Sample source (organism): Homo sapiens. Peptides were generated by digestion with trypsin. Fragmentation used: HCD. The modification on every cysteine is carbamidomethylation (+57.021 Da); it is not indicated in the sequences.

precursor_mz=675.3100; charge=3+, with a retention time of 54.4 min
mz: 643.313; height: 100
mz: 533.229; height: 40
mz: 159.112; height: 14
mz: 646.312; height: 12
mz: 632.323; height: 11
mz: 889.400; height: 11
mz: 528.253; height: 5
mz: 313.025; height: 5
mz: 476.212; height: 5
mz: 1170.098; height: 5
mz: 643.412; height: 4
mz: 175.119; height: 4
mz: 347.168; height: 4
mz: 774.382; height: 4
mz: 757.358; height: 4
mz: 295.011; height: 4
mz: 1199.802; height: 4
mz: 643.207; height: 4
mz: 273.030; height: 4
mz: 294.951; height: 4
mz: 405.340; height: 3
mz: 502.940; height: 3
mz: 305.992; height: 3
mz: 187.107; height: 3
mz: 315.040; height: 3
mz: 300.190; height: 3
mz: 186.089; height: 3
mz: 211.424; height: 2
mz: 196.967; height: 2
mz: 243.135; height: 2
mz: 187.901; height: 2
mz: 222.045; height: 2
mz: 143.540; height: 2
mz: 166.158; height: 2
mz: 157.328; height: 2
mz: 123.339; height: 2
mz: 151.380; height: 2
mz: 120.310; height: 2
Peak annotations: 533.229 [y5]; 159.112 [a2]; 646.312 [y6]; 889.400 [y8]; 476.212 [y4]; 175.119 [y1]; 347.168 [y3]; 774.382 [y7]; 757.358 [y7-NH3]; 187.107 [b2]; 300.190 [b3]
First choice: SVLEEYGQDLDQLGEGDR picked at isotope +1, moderate or SVLEEYGQ[+0.9840]DLDQLGEGDR, very low
A deamidated peptide is hard to tell from a heavier isotope of the unmodified one.
From protein: Neuralized-like protein 4 (NEURL4, Q96JN8); Location: 141-158; Taxon: Homo sapiens